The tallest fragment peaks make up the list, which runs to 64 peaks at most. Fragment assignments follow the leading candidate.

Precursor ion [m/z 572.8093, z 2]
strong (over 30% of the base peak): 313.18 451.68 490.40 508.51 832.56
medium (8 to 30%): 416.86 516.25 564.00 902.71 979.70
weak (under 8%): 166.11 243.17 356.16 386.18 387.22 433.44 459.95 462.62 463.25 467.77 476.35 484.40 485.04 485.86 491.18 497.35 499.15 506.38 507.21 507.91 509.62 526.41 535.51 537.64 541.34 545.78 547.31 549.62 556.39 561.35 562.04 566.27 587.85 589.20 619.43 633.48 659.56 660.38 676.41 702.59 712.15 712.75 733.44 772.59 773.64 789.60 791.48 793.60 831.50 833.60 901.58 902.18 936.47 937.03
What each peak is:
- 166.11: y1
- 313.18: y2
- 433.44: b1
- 564.00: precursor-H2O^2+
- 619.43: b2
- 659.56: b3-NH3
- 676.41: b3
- 733.44: b4
- 832.56: b5
- 833.60: b5 iso1
- 979.70: b6
Candidates, best first: {"(+304.21)-QWGGVFF": "firm"}
Calculated mass: 1143.6038 Da; Precursor mass error: +0.2 ppm; Backbone bonds with an ion: 6 of 6; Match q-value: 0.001; Protein: Ubiquitin carboxyl-terminal hydrolase 19 (Usp19, Q3UJD6); Location: 99-105; Protein's organism: Mus musculus; Measured neutral mass: 1143.604 Da; Termini: one end was not made by the enzyme

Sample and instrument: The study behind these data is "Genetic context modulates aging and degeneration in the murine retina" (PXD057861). Origin (species): Mus musculus. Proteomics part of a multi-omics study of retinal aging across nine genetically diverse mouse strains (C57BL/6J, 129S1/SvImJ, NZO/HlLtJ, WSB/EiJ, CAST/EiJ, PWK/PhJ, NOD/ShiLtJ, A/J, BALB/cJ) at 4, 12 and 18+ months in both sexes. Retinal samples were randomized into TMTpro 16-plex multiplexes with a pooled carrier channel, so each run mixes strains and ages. The sample: material: retina; mixed conditions: nine mouse strains at 4, 12 and 18 months, both sexes, plus pooled carrier channel. Protein digestion was performed with trypsin. Spectra were recorded on Orbitrap Eclipse using CID fragmentation. MS2 resolution: low (0.5 m/z tolerance).